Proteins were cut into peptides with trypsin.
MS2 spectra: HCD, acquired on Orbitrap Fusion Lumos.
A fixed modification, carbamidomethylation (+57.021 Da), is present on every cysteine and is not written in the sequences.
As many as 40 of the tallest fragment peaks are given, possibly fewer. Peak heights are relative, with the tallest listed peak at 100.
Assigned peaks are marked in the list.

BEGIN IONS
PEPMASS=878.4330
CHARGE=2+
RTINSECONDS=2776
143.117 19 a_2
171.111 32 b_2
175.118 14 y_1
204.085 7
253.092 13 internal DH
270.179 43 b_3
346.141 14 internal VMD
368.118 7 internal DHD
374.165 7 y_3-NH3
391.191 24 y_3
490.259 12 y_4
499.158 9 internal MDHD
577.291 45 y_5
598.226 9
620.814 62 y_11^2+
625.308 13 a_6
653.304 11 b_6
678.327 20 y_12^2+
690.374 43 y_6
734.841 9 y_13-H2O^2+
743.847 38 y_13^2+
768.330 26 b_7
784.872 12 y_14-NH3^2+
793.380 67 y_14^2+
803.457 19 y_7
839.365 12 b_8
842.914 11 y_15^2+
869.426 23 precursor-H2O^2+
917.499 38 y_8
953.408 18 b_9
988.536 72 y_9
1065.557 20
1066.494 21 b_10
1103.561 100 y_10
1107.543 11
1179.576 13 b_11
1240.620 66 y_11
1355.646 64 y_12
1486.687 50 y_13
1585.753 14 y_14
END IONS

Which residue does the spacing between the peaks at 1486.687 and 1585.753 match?
The gap is 99.066, which matches valine (V), residue mass 99.068.

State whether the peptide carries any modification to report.
Reportable modification: yes; deamidation on Q15.

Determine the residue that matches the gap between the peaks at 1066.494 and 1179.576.
The step is 113.082; leucine or isoleucine (L/I) has residue mass 113.084 and matches it.

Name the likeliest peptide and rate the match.
AVVMDHDANIISVSQ[+0.9840]R
Assignment confidence: highly likely

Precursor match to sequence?
The calculated value is m/z 878.4383, and the resulting error is -6.1 ppm.

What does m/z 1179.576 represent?
The peak at m/z 1179.576 belongs to b_11, i.e. the first 11 residues (AVVMDHDANII), charge 1+.

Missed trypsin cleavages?
None present.

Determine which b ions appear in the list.
b2, b3, b6, b7, b8, b9, b10 and b11.